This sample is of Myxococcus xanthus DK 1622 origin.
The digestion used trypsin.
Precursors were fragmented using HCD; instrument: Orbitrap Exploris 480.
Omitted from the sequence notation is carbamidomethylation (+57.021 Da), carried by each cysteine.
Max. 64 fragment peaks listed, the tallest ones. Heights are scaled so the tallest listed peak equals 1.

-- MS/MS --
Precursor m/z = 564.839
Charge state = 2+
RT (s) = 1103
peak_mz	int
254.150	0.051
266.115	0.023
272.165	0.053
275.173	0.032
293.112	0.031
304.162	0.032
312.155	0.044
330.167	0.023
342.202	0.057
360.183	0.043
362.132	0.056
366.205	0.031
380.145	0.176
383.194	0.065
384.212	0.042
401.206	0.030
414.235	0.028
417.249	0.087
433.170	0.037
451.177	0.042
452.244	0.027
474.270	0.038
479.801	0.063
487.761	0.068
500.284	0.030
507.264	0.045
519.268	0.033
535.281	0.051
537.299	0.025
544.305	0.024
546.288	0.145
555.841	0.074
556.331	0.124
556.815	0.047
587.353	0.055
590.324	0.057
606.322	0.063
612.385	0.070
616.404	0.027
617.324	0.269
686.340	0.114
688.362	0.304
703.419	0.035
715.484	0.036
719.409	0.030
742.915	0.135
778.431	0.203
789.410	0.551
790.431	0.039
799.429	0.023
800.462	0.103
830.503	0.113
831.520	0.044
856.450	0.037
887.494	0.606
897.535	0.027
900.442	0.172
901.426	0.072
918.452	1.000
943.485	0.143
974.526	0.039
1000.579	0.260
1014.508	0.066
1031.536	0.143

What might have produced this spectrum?
KLSGGVLLEGR (confidence 0.99)

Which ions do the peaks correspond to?
y4 (474.270), y5 +L (587.353), y8 +GGV (800.462), y9 +S (887.494), y10 +L (1000.579), b9 (897.535), precursor-H2O(2+) (555.841), precursor-NH3(2+) (556.331)
Probable co-eluting peptide: VLETAAELER (2+), giving y2 (304.162), b3 (342.202), y3 (417.249), y4 (546.288), y5 (617.324), y6 (688.362), y7 (789.410), y8 (918.452), y9 (1031.536)